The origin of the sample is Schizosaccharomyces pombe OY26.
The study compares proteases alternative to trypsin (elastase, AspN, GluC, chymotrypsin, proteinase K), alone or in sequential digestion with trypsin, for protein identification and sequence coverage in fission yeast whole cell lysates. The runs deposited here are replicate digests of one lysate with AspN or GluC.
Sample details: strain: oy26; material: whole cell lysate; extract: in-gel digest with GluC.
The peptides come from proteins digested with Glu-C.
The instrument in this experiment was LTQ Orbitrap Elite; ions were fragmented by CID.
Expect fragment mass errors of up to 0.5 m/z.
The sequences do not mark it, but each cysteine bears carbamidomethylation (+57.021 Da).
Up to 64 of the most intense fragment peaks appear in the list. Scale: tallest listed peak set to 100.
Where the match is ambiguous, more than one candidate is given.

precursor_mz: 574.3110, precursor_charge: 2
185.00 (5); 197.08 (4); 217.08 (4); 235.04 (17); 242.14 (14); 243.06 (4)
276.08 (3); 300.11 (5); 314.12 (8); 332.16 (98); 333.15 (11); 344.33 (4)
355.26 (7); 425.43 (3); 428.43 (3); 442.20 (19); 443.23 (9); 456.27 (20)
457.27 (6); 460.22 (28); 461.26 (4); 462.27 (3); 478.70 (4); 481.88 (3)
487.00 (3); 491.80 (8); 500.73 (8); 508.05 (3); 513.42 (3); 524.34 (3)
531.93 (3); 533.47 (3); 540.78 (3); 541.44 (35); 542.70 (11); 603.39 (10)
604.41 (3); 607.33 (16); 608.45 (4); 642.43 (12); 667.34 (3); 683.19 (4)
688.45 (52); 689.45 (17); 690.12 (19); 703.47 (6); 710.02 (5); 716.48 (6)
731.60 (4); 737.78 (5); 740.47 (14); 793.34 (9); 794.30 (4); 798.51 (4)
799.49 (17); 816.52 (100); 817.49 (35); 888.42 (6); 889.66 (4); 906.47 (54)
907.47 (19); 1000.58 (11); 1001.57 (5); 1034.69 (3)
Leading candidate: IKLWFQPSE
Estimated confidence: 99%
Molecular formula: C56H82N12O14
Error: +0.1 ppm
Bond coverage: 8 of 8
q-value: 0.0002
Species: Schizosaccharomyces pombe
Residues whose order the peaks leave open: none
Peaks accounted for:
185.00 (5) unassigned; 197.08 (4) unassigned; 217.08 (4) y2-H2O; 235.04 (17) y2; 242.14 (14) b2; 243.06 (4) unassigned
276.08 (3) unassigned; 300.11 (5) unassigned; 314.12 (8) y3-H2O; 332.16 (98) y3; 333.15 (11) unassigned; 344.33 (4) unassigned
355.26 (7) b3; 425.43 (3) unassigned; 428.43 (3) unassigned; 442.20 (19) y4-H2O; 443.23 (9) unassigned; 456.27 (20) unassigned
457.27 (6) unassigned; 460.22 (28) y4; 461.26 (4) y4 iso1; 462.27 (3) unassigned; 478.70 (4) unassigned; 481.88 (3) unassigned
487.00 (3) unassigned; 491.80 (8) unassigned; 500.73 (8) unassigned; 508.05 (3) unassigned; 513.42 (3) a4; 524.34 (3) b4-NH3
531.93 (3) unassigned; 533.47 (3) unassigned; 540.78 (3) unassigned; 541.44 (35) b4; 542.70 (11) unassigned; 603.39 (10) unassigned
604.41 (3) unassigned; 607.33 (16) y5; 608.45 (4) y5 iso1; 642.43 (12) unassigned; 667.34 (3) unassigned; 683.19 (4) unassigned
688.45 (52) b5; 689.45 (17) b5 iso1; 690.12 (19) unassigned; 703.47 (6) unassigned; 710.02 (5) unassigned; 716.48 (6) unassigned
731.60 (4) unassigned; 737.78 (5) unassigned; 740.47 (14) unassigned; 793.34 (9) y6; 794.30 (4) y6 iso1; 798.51 (4) b6-H2O
799.49 (17) b6-NH3; 816.52 (100) b6; 817.49 (35) b6 iso1; 888.42 (6) y7-H2O; 889.66 (4) unassigned; 906.47 (54) y7
907.47 (19) y7 iso1; 1000.58 (11) b8; 1001.57 (5) b8 iso1; 1034.69 (3) y8